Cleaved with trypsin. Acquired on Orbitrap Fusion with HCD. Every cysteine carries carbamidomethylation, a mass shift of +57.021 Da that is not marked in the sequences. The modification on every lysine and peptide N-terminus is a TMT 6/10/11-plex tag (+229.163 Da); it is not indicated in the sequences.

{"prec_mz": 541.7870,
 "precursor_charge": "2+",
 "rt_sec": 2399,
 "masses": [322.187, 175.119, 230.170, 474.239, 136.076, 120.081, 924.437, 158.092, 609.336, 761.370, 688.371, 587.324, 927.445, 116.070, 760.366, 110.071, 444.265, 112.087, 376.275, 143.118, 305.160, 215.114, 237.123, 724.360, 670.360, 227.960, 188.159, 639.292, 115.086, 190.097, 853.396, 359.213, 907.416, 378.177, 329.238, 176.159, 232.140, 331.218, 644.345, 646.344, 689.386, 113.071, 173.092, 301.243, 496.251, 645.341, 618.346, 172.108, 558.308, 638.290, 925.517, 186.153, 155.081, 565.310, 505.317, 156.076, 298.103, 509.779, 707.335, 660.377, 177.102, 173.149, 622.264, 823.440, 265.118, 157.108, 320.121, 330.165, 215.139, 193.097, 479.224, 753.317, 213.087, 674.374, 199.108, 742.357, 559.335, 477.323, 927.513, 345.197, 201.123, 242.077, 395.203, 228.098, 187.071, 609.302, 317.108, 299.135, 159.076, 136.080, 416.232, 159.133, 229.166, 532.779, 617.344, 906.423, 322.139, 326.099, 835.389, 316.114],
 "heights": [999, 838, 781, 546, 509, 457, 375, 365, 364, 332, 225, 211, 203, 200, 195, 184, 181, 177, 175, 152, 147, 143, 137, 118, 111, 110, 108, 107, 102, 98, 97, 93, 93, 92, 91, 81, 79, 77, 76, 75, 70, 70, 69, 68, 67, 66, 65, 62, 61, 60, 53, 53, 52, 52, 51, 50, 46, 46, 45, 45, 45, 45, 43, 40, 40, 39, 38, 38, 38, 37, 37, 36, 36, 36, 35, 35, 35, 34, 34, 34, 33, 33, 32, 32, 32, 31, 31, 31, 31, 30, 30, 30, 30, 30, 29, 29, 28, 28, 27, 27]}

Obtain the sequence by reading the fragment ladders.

From precursor m/z 541.7870 and charge 2+, the neutral mass comes to 1081.559 Da.

y fragments, read from the C-terminus, starting with one water and one proton (19.018):
y1 175.119: +156.101 = R
y2 232.140: +57.021 = G
y3 395.203: +163.063 = Y
y4 496.251: +101.048 = T
y5 609.336: +113.085 = L/I
y6 724.360: +115.024 = D
Intact peptide (MH+) less the final y ion: 358.21 = E with the terminal +229.16

b ions read from the N-terminal end; the starting point is a proton (1.007):
b1 359.213: +358.206 = E with the terminal +229.16
b2 474.239: +115.026 = D
b3 587.324: +113.085 = L/I
b4 688.371: +101.047 = T
From the end of the b ladder to the whole peptide (MH+, less water): 376.19 = a gap, not read here

The assignment is EDITYGR, and calculation gives its mass as 1081.561 Da. The mass differences alone cannot distinguish L from I.

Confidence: 99%
Assignments:
112.09: imm(R-NH3)
136.08: imm(Y)
157.11: y1-H2O
158.09: y1-NH3
175.12: y1
215.11: y2-NH3
230.17: whole tag
232.14: y2
322.14: internal TYG
330.17: internal DIT
331.22: a1
359.21: b1
378.18: y3-NH3
395.20: y3
474.24: b2
479.22: y4-NH3
496.25: y4
532.78: prec-H2O(2+)
587.32: b3
609.34: y5
660.38: a4
670.36: b4-H2O
688.37: b4
707.34: y6-NH3
724.36: y6